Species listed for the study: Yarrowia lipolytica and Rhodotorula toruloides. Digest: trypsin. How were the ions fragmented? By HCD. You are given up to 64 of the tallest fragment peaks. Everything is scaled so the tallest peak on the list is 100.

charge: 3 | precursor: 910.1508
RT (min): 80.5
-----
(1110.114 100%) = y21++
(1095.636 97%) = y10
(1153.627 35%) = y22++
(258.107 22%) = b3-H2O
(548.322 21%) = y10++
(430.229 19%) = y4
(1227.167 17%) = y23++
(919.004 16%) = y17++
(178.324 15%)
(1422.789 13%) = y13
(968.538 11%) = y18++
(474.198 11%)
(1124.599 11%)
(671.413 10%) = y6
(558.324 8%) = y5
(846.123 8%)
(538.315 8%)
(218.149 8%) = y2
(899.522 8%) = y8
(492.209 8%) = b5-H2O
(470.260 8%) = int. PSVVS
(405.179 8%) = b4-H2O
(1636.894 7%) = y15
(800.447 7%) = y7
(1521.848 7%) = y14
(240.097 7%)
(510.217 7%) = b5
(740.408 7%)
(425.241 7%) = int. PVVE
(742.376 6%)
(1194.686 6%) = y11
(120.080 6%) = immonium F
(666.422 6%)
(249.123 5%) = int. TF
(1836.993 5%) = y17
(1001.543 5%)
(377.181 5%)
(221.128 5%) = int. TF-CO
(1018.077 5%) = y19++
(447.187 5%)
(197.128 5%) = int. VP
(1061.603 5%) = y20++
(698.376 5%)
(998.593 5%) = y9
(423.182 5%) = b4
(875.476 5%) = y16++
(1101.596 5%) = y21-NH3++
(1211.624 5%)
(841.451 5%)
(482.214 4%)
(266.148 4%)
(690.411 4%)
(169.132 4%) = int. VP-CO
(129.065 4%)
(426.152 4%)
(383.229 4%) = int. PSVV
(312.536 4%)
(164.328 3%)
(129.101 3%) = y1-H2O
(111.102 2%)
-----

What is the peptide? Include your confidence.
SSTFSPSVVSIDVNNVPVVEIKPDAK
Estimated confidence: secure, 99%